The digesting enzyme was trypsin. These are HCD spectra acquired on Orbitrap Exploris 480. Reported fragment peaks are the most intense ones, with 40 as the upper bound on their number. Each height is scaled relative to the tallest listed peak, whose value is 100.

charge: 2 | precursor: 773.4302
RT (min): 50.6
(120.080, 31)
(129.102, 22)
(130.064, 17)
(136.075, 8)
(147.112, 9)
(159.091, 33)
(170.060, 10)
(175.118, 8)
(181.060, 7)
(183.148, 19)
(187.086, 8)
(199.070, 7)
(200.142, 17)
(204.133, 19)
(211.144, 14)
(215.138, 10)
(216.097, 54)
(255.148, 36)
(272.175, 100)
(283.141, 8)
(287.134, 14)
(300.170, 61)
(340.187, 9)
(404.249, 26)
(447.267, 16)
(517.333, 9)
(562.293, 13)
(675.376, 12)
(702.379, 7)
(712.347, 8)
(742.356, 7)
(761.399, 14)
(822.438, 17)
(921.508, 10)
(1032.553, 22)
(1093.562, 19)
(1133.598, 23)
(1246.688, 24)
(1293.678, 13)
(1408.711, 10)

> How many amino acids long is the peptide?
14 residues in total.

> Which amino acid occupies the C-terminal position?
Lysine, symbol K.

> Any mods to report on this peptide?
No, none.

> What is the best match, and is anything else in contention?
WLLTGTIDEISIGK
Conf.: very high, 99%
Runners-up: nothing close

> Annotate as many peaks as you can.
129.10 = y1-H2O | 147.11 = y1 | 159.09 = immonium W | 204.13 = y2 | 215.14 = int. LT | 272.18 = a2 | 300.17 = b2 | 404.25 = y4 | 517.33 = y5 | 761.40 = y7 | 1032.55 = y10 | 1133.60 = y11 | 1246.69 = y12
Probably co-isolated: SQAPLESSLDSLGDVFLDSGRK (3+), giving 216.10 = b2 | 287.13 = b3 | 447.27 = y4 | 562.29 = y5 | 675.38 = y6 | 822.44 = y7 | 921.51 = y8 | 1093.56 = y10 | 1293.68 = y12